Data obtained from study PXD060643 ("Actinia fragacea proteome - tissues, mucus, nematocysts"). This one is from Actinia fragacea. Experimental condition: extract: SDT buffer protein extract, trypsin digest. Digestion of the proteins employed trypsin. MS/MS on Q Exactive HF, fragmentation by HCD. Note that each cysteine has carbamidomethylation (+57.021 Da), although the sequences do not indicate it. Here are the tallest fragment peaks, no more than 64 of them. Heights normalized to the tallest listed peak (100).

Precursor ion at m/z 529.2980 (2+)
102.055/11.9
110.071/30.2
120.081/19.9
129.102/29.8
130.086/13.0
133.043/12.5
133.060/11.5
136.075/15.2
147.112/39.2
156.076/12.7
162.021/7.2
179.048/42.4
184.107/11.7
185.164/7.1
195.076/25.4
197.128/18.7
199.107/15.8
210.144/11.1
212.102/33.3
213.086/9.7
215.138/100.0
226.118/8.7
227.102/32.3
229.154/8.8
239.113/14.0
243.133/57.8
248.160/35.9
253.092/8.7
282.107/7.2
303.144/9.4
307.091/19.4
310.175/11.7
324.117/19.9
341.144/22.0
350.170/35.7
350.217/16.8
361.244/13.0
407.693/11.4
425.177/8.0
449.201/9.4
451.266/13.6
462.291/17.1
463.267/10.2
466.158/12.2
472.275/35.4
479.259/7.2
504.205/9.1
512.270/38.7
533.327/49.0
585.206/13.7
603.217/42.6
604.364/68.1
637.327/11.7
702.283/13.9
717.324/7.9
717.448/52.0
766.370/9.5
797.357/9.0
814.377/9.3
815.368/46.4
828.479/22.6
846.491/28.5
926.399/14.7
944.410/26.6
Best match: NPELAATLTK [very high]
Monoisotopic mass: 1056.5815 Da; Error: -0.1 ppm; Matched intensity: 38%; Backbone bonds with an ion: 9 of 9; Protein match: Glutathione hydrolase 1 proenzyme-like (LOC116304789, A0A6P8ITA0)
Peak labels:
y6 604.364
y7 717.448
y5 533.327
y1 147.112
y2 248.160
y9²⁺ 472.275
b2 212.102
y1-H2O 129.102
y8 846.491
b2-NH3 195.076
y8-H2O 828.479
b3 341.144
b3-NH3 324.117
y4 462.291
y3 361.244
y1-NH3 130.086
E immonium 102.055
a2 184.107
y9-H2O²⁺ 463.267